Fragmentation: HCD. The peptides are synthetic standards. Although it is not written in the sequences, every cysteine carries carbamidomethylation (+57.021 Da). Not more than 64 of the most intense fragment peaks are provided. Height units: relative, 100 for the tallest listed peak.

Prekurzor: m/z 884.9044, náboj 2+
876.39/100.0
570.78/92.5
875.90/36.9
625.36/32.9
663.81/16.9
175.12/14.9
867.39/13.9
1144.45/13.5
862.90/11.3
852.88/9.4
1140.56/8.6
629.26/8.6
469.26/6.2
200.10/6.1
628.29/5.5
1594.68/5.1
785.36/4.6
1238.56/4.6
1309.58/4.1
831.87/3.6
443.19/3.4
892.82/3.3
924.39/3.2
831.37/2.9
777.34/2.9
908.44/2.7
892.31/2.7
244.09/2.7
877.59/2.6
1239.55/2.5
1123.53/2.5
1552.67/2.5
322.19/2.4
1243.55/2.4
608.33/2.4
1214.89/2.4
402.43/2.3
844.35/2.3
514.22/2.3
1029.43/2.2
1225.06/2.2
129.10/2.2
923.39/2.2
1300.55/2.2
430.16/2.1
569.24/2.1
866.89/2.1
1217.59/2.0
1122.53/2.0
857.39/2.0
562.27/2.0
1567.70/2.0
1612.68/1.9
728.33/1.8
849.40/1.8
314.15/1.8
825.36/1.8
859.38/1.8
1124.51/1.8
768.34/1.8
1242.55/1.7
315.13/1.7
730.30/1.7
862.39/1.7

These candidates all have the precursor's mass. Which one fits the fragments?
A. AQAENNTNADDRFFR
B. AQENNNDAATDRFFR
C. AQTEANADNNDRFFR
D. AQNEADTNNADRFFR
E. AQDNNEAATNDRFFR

D, peptide AQNEADTNNADRFFR.

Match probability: 99%
Fragment annotation:
- y(1), 175.12
- b(2), 200.10
- int(NE), 244.09
- b(3), 314.15
- int(NEA), 315.13
- y(2), 322.19
- int(NEAD), 430.16
- b(4), 443.19
- y(3), 469.26
- b(5), 514.22
- y(9)-NH3++, 562.27
- y(9)++, 570.78
- y(4)-NH3, 608.33
- y(4), 625.36
- y(10)++, 628.29
- b(6), 629.26
- y(11)++, 663.81
- y(12)++, 728.33
- b(7), 730.30
- y(13)++, 785.36
- b(8), 844.35
- y(14)++, 849.40
- prec-H2O++, 875.90
- prec-NH3++, 876.39
- y(7)-NH3, 908.44
- b(10), 1029.43
- y(9)-H2O, 1122.53
- y(9)-NH3, 1123.53
- y(9), 1140.56
- b(11), 1144.45
- y(10)-NH3, 1238.56
- b(12), 1300.55
- y(11)-NH3, 1309.58
- y(13)-NH3, 1552.67
- b(14), 1594.68